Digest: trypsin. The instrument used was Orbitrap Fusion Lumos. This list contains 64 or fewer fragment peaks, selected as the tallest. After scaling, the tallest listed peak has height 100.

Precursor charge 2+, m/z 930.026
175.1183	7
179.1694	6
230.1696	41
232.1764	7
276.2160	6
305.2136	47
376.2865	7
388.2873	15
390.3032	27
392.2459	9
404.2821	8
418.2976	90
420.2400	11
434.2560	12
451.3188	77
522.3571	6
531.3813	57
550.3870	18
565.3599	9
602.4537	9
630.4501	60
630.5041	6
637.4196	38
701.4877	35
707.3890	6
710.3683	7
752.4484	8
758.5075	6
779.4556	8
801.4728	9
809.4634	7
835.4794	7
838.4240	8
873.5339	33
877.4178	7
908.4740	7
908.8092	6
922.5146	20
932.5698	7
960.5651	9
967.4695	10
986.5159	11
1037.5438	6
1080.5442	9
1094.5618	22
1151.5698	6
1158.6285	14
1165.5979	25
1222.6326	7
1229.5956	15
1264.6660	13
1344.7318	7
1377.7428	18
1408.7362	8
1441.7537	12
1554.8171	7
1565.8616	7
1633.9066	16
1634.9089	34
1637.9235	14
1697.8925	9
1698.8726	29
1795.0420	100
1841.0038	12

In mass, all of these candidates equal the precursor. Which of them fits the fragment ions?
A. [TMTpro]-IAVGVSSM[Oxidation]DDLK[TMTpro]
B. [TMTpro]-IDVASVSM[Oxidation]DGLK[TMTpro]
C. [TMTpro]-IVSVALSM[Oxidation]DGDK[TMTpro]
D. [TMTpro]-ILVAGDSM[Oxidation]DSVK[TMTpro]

D, [TMTpro]-ILVAGDSM[Oxidation]DSVK[TMTpro].

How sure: very high
Interpreted peaks: 305.21 cleaved tag, 390.30 a1, 418.30 b1, 451.32 y1, 531.38 b2, 550.39 y2, 602.45 a3, 630.45 b3, 637.42 y3, 701.49 b4, 752.45 y4, 758.51 b5, 835.48 y5-CH4SO, 873.53 b6, 922.51 y6-CH4SO, 932.57 a7, 960.57 b7, 986.52 y6, 1037.54 y7-CH4SO, 1094.56 y8-CH4SO, 1158.63 b9-CH4SO, 1165.60 y9-CH4SO, 1222.63 b9, 1229.60 y9, 1264.67 y10-CH4SO, 1344.73 b11-CH4SO, 1408.74 b11, 1441.75 y11